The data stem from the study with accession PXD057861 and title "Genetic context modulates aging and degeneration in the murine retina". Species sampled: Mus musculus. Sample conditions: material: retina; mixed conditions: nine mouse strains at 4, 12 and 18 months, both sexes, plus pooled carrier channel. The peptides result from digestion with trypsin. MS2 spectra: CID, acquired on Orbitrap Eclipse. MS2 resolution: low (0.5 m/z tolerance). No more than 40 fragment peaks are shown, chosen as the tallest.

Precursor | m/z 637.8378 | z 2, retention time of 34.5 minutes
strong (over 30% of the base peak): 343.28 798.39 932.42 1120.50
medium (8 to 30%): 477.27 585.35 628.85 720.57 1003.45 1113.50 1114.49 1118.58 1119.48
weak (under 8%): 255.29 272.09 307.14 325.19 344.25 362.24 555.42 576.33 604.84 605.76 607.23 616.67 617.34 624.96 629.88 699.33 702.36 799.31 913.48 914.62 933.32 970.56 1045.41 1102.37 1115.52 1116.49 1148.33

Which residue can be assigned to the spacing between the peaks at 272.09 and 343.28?
gap=71.19; residue=alanine (A); residue mass=71.04

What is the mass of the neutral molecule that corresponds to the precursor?
Take the m/z, subtract 1.00728, multiply what remains by 2, and you get 1273.661 Da.

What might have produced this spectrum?
1. (tmtpro)-GDVGSPDAPR - 99%

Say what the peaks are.
932.42 (b7), 343.28 (y3), 798.39 (y8), 477.27 (b2), 1003.45 (b8), 628.85 (precursor-H2O^2), 720.57 (b5), 576.33 (b3), 799.31 (y8 isotope), 699.33 (y7), 255.29 (y2-NH3), 272.09 (y2), 933.32 (b7 isotope), 555.42 (y5), 702.36 (b5-H2O), 325.19 (y3-H2O), 362.24 (b1)